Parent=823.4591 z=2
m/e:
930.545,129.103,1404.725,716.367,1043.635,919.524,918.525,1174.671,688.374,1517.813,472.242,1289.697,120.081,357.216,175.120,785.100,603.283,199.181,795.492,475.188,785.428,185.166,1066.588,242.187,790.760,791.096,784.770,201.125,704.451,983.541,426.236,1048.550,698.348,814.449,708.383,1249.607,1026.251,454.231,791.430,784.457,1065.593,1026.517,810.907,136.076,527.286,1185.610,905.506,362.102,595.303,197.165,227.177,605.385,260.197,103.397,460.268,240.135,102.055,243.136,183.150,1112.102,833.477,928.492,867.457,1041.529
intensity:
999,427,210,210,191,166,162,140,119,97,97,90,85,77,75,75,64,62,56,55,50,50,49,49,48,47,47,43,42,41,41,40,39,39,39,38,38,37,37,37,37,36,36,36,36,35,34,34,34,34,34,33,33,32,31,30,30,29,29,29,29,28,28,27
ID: KLDDMLPEVFALVR
Match probability: 0.99
Precursor error: +7.7 ppm; Source protein: Protein translocase subunit SecA (secA, Q72DV4); Location: 59-72; Species: Nitratidesulfovibrio vulgaris; Observed mass: 1644.904 Da; Order not fixed by the main ion series: P7-E8, F10-V13
Marked peaks: immonium E = 102.055; immonium F = 120.081; y_1 = 175.120; b_2 = 242.187; b_3 = 357.216; internal DDM = 362.102; b_4-H2O = 454.231; b_4 = 472.242; internal LDDM = 475.188; b_5 = 603.283; y_5 = 605.385; a_6 = 688.374; y_6 = 704.451; b_6 = 716.367; parent-H2O++ = 814.449; y_8 = 930.545; b_9 = 1041.529; y_9 = 1043.635; y_10 = 1174.671; y_11 = 1289.697; y_12 = 1404.725; y_13 = 1517.813

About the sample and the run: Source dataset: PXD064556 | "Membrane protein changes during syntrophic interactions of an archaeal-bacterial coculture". Organisms in this study: Nitratidesulfovibrio vulgaris str. Hildenborough and Methanococcus maripaludis S2. Sample details: material: whole cells; medium: CCMA medium, anaerobic, 37 °C; time: stationary phase. Protease: trypsin. For these measurements the instrument was Orbitrap Exploris 480 and fragmentation was done by HCD.